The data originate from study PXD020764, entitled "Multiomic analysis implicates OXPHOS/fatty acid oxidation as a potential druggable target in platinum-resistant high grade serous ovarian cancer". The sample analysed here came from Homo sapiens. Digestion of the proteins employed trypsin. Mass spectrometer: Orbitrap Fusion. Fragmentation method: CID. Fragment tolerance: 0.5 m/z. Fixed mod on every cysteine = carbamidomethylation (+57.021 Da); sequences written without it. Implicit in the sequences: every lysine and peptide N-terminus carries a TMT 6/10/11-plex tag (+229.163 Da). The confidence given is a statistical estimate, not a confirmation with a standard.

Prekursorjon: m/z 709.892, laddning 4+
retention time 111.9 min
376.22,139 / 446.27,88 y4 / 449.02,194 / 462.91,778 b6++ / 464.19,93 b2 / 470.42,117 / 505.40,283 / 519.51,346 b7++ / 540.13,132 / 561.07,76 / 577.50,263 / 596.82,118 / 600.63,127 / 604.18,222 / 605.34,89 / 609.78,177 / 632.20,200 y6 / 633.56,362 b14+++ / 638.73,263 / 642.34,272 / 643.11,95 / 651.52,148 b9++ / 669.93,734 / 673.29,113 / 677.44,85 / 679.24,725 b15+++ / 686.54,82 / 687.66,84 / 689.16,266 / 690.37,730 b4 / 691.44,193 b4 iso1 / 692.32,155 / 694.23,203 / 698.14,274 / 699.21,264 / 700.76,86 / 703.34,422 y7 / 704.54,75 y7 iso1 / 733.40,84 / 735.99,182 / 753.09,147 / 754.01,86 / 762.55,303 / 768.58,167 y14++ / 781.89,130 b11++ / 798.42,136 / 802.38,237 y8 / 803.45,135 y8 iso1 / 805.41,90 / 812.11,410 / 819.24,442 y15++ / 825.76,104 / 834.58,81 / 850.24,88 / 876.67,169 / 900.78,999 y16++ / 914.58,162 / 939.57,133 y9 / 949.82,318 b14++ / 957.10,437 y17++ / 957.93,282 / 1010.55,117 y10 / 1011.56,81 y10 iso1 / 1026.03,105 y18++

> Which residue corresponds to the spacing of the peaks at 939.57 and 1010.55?
Taking the difference yields 70.98, in agreement with alanine (A), residue mass 71.04.

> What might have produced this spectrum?
YALLPHLYTLFHQAHVAGETVAR - 99%